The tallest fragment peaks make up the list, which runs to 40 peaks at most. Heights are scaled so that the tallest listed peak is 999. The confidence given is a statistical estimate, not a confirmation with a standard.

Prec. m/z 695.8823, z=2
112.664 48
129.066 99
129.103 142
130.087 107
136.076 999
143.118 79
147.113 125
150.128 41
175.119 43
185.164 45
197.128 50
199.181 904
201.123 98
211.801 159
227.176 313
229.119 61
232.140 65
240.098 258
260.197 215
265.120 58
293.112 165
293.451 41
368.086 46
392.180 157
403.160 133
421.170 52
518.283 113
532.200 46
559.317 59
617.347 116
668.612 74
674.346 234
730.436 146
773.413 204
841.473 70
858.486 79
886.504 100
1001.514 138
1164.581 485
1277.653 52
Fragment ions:
- 175.119: y1
- 232.140: y2
- 559.317: y5
- 674.346: y6
- 773.413: y7
- 886.504: y8
- 1001.514: y9
- 1164.581: y10
- 1277.653: y11
- 227.176: b2
- 199.181: a2
- 201.123: int(DL-CO)
- 229.119: int(DL)
- 392.180: int(IYD)
- 136.076: imm(Y)
Plausible peptides:
  IIYDLVDVVEGR [99%]
Chemical formula: C63H103N15O20; Calculated monoisotopic mass: 1389.7504 Da; Intensity explained: 61%; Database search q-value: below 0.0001; Species: Bacillus subtilis; Order taken from the database: V8-E10

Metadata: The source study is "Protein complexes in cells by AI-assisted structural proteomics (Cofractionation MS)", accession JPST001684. Sample organism: Bacillus subtilis subsp. subtilis str. 168. The sample: strain: 168. Protease for the digest: trypsin. The peptides were measured on Q Exactive.